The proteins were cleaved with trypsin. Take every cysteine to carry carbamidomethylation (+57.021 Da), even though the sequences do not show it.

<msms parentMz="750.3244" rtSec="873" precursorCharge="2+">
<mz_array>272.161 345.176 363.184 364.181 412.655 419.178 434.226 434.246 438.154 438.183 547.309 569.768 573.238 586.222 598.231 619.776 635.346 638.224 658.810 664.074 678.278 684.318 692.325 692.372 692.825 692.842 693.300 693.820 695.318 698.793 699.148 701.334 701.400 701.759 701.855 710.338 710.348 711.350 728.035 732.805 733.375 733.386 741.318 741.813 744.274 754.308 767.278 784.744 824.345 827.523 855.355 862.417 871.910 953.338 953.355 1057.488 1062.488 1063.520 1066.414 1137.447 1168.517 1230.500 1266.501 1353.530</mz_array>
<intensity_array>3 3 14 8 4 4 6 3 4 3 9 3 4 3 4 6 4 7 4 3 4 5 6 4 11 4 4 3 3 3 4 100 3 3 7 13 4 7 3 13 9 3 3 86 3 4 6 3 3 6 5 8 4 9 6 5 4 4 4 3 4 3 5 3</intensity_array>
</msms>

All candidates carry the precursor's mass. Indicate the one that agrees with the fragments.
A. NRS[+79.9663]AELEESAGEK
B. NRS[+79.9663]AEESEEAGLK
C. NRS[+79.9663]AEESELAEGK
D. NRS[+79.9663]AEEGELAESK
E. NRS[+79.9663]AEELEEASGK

The answer is NRS[+79.9663]AEEGELAESK, option D.

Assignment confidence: 99%
Fragment ions: y3-H2O at 345.176 | y3 at 363.184 | b7 2+ at 412.655 | y4 at 434.226 | b3 at 438.154 | y5 at 547.309 | b5 at 638.224 | y12 2+ at 693.300 | parent-H3PO4 2+ at 701.334 | y7 at 733.375 | parent-H2O 2+ at 741.318 | parent-NH3 2+ at 741.813 | b6 at 767.278 | b8-H3PO4 at 855.355 | y8 at 862.417 | b8 at 953.338 | y10 at 1062.488 | b9 at 1066.414 | b10 at 1137.447 | b11-H3PO4 at 1168.517 | b11 at 1266.501 | b12 at 1353.530